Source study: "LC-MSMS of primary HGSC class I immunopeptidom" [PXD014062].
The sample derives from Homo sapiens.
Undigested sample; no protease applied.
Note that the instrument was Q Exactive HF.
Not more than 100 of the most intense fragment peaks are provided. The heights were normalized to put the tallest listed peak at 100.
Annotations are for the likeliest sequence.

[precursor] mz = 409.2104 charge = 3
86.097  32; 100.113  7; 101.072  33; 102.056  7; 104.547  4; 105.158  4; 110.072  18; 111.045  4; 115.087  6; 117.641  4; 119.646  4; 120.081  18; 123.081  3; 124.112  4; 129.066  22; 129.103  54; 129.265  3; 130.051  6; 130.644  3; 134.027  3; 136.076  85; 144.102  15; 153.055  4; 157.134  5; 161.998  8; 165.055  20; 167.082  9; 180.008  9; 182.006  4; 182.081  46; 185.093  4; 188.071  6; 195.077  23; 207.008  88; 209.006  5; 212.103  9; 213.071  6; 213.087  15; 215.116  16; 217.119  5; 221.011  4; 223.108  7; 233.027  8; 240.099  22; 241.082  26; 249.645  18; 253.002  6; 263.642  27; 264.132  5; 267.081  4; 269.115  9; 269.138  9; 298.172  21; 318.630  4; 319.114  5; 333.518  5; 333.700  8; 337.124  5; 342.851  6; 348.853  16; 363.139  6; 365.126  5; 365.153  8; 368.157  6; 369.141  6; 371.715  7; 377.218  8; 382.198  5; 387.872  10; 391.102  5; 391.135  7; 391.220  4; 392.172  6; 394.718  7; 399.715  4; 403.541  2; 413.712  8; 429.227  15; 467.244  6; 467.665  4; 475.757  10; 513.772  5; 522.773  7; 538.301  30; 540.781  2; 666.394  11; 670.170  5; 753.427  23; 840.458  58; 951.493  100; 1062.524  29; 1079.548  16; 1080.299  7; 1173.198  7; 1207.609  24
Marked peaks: immonium L/I (86.097), a1 (101.072), immonium E (102.056), immonium Y (136.076), y1 (182.081), b2-H2O (240.099), b2-NH3 (241.082), y2 (269.115), y5^2+ (333.700), b3-H2O (368.157), b3-NH3 (369.141), y6^2+ (377.218), y3 (382.198), precursor-NH3^3+ (403.541), b7-H2O^2+ (413.712), y8-H2O^2+ (475.757), b9-H2O^2+ (513.772), b9^2+ (522.773), y4 (538.301), y5 (666.394), y6 (753.427), y7 (840.458), y8-NH3 (951.493), y9-H2O (1079.548)
Top candidate: QEQSSKRLSY (prob. 0.99)
Modifications: none | Chemical formula: C51H84N16O19 | Monoisotopic mass: 1224.6099 Da | Mass error: -0.4 ppm | Explained intensity: 43% | Bonds covered: 7 of 9 | Source protein: Specifically androgen-regulated gene protein (SARG, Q9BW04) | Location: 552-561 | Taxon: Homo sapiens | Observed mass: 1224.609 Da